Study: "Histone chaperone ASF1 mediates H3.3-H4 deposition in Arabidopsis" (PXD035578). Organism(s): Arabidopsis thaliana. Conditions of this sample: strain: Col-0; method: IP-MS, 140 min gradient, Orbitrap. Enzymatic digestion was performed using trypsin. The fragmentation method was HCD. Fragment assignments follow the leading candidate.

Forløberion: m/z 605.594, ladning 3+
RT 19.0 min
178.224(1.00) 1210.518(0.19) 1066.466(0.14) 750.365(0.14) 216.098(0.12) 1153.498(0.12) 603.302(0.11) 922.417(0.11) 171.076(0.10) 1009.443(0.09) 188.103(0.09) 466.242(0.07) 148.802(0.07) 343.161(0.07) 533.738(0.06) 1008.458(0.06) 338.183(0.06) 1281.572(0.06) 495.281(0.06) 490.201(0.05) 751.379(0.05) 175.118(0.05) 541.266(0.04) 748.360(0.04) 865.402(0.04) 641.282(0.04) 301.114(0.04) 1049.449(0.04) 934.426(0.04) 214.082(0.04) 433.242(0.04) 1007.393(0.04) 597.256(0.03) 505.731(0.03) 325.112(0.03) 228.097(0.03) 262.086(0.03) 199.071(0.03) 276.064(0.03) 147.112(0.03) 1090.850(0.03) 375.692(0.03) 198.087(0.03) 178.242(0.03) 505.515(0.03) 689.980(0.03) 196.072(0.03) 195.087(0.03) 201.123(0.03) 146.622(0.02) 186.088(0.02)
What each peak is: 175.118 [y1 +R]; 338.183 [y2 +Y]; 466.242 [y3 +Q]; 603.302 [y4 +H]; 750.365 [y5 +F]; 375.692 [y5(2+)]; 865.402 [y6 +D]; 922.417 [y7 +G]; 1009.443 [y8 +S]; 1066.466 [y9 +G]; 533.738 [y9(2+)]; 1153.498 [y10 +S]; 1210.518 [y11 +G]; 1281.572 [y12 +A]; 641.282 [y12(2+)]; 216.098 [b2 +NT]; 1049.449 [y9-17]; 597.256 [y11-17(2+)]; 198.087 [b2-18]; 199.071 [b2-17]; 188.103 [a2]
ID: NTSGSSAGSGSGDFHQYR (confident)
Theoretical neutral mass: 1813.7616 Da
Bond coverage: 13 of 17
Measured neutral mass: 1813.760 Da
Peptide ends: one end was not made by the enzyme
Residues whose order the peaks leave open: N1-T2, S3-S6